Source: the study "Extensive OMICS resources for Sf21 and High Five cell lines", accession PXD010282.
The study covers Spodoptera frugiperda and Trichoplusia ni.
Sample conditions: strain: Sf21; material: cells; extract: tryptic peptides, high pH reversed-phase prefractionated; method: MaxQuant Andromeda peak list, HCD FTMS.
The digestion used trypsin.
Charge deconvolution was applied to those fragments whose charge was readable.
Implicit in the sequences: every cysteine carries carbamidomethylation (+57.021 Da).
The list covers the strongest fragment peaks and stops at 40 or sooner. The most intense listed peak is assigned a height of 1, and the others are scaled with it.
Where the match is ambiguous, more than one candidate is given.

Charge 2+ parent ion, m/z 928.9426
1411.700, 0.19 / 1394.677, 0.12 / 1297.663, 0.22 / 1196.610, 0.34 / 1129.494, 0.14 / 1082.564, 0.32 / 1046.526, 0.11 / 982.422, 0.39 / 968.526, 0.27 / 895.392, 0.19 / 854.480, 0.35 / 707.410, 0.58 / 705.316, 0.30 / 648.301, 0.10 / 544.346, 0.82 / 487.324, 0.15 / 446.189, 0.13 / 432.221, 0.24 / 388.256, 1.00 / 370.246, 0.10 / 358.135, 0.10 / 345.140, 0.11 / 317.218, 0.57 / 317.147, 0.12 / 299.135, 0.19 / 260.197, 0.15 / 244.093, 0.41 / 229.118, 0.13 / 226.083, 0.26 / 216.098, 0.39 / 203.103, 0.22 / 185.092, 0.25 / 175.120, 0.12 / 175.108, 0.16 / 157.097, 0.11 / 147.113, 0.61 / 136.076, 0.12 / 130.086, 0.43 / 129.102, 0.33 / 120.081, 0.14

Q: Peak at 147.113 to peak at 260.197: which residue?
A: Taking the difference yields 113.084, in agreement with leucine or isoleucine (L/I), residue mass 113.084.

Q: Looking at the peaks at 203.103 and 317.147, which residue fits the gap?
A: A difference of 114.044 is observed; it matches asparagine (N), residue mass 114.043.

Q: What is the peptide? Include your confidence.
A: TTNENTNNNFYGVAGIK (very strong)

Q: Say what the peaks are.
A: {"388.256": "y4", "544.346": "y6", "147.113": "y1", "707.410": "y7", "317.218": "y3", "130.086": "y1-NH3", "244.093": "int(NE)", "216.098": "int(TN)", "854.480": "y8", "1196.610": "y11", "129.102": "y1-H2O", "1082.564": "y10", "968.526": "y9", "226.083": "int(NE-H2O)", "185.092": "b2-H2O", "203.103": "b2", "1297.663": "y12", "1411.700": "y13", "299.135": "b3-H2O", "175.108": "a2", "260.197": "y2", "487.324": "y5", "120.081": "immonium F", "446.189": "b4", "136.076": "immonium Y", "1394.677": "y13-NH3", "317.147": "b3", "345.140": "int(TNE)", "157.097": "int(GV)", "370.246": "y4-H2O", "358.135": "int(NEN)"}

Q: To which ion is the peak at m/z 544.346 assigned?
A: Assignment for m/z 544.346: y6, i.e. the last 6 residues (GVAGIK), charge 1+.

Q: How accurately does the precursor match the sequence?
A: A theoretical m/z of 928.9423 puts the error at +0.3 ppm.

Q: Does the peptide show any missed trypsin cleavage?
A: It has none.

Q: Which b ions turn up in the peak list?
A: b2, b3 and b4.